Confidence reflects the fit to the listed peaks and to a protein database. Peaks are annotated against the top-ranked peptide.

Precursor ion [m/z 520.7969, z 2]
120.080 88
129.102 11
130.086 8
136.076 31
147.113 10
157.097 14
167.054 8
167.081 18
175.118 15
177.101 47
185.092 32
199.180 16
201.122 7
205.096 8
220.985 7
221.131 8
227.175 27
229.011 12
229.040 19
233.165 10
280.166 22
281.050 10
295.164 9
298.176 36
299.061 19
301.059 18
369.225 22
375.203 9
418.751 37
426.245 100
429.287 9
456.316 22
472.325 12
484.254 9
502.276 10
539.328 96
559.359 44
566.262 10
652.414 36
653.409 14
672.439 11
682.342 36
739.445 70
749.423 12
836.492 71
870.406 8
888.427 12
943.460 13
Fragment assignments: y1+ at 175.118, y3+ at 369.225, y4+ at 426.245, y5+ at 539.328, y6+ at 652.414, y7+ at 739.445, y8+ at 836.492, y8++ at 418.751, b2+ at 205.096, b5-H2O+ at 484.254, a2+ at 177.101, internal PS-CO at 157.097, internal PS-H2O at 167.081, internal PS at 185.092, internal IL-CO at 199.180, internal SI at 201.122, internal IL at 227.175, internal PSI-H2O at 280.166, internal PSI at 298.176, imm. F at 120.080
Candidate: GFPSILGPPR (near certain, 99%)
Modified residues: none; Calculated mass: 1039.5815 Da; Error: -2.1 ppm; Bonds covered: 7 of 9; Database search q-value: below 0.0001; From protein: Rho guanine nucleotide exchange factor 12 (ARHGEF12, Q9NZN5); Measured neutral mass: 1039.579 Da; Stretches of unproven order: G1-F2

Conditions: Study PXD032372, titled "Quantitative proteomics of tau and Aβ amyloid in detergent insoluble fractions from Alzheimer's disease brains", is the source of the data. The biological source of the sample is Homo sapiens. Experimental condition: material: frontal cortex; clinical group: Alzheimer's disease. Proteins were subjected to digestion with trypsin. Peptides were fragmented with HCD and the spectra were recorded on Orbitrap Eclipse.